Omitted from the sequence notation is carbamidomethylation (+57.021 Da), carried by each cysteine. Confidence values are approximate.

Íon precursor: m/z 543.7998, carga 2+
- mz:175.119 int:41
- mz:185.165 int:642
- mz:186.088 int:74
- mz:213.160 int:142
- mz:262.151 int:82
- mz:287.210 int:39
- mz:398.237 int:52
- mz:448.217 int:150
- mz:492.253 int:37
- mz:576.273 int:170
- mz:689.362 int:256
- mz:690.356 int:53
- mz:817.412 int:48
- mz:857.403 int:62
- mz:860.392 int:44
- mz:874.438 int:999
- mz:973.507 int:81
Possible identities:
* LVGQLQGESR, probability 0.99
Molecular formula: C45H79N15O16 | Monoisotopic mass: 1085.5829 Da | Mass error: +2.0 ppm | Share of listed intensity explained: 94% | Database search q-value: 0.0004 | Organism: Hypsibius exemplaris
Ions assigned: 175.119 [y1] | 262.151 [y2] | 448.217 [y4] | 576.273 [y5] | 689.362 [y6] | 817.412 [y7] | 874.438 [y8] | 973.507 [y9] | 213.160 [b2] | 398.237 [b4] | 857.403 [y8-NH3] | 185.165 [a2] | 186.088 [int(GQ)]

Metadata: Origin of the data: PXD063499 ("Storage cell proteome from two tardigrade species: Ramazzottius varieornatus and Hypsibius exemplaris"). Species listed for the study: Ramazzottius varieornatus and Hypsibius exemplaris. The sample: material: storage cells; treatment: starved 48 h. Proteolytic enzyme: trypsin. MS instrument: Orbitrap Exploris 480 | fragmentation: HCD.